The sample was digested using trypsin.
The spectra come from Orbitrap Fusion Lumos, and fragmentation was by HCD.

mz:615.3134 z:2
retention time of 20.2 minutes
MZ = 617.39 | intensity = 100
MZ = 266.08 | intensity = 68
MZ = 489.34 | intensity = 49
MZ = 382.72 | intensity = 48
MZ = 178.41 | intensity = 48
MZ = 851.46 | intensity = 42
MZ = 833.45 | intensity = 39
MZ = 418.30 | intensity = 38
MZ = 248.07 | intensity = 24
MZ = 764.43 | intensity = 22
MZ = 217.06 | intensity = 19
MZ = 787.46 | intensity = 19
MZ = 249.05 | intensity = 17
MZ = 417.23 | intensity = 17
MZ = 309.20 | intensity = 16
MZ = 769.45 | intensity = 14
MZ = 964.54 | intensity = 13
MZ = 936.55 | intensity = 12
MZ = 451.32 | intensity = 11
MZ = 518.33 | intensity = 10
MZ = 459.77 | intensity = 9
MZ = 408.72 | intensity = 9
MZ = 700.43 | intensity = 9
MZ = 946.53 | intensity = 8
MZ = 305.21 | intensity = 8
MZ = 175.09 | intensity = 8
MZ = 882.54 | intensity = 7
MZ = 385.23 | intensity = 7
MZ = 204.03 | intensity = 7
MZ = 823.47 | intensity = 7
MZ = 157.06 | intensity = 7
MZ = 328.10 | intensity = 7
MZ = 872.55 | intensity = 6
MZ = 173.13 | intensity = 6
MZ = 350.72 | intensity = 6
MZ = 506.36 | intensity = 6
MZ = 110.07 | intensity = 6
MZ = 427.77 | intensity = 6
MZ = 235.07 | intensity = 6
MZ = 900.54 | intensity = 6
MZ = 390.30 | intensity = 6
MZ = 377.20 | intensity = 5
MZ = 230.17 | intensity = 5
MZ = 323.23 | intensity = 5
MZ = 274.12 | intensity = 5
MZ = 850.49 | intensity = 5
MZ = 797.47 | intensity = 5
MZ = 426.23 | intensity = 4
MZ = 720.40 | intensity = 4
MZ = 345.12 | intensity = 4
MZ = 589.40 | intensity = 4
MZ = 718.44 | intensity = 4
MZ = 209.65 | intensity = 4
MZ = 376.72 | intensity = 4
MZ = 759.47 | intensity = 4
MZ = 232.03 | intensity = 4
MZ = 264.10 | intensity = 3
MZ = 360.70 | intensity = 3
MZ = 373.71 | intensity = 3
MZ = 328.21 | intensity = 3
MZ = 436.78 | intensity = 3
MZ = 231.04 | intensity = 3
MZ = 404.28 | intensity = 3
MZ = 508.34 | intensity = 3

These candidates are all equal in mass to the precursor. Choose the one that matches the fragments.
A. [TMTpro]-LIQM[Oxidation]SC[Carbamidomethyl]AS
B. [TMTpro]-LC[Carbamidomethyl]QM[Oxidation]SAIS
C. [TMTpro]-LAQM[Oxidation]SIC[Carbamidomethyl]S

The answer is C, [TMTpro]-LAQM[Oxidation]SIC[Carbamidomethyl]S. Matches among the b and y ions: 1 for A, 2 for B and 7 for C.

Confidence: very strong
Matched peaks:
| m/z | ion |
|---|---|
| 217.06 | internal M[Oxidation]S-H2O |
| 235.07 | internal M[Oxidation]S |
| 248.07 | y(2)-H2O |
| 266.08 | y(2) |
| 274.12 | internal IC[Carbamidomethyl] |
| 305.21 | tag ion |
| 390.30 | a(1) |
| 418.30 | b(1) |
| 489.34 | b(2) |
| 589.40 | a(3) |
| 617.39 | b(3) |
| 700.43 | b(4)-CH4SO |
| 764.43 | b(4) |
| 787.46 | b(5)-CH4SO |
| 823.47 | a(5) |
| 833.45 | b(5)-H2O |
| 851.46 | b(5) |
| 900.54 | b(6)-CH4SO |
| 936.55 | a(6) |
| 946.53 | b(6)-H2O |
| 964.54 | b(6) |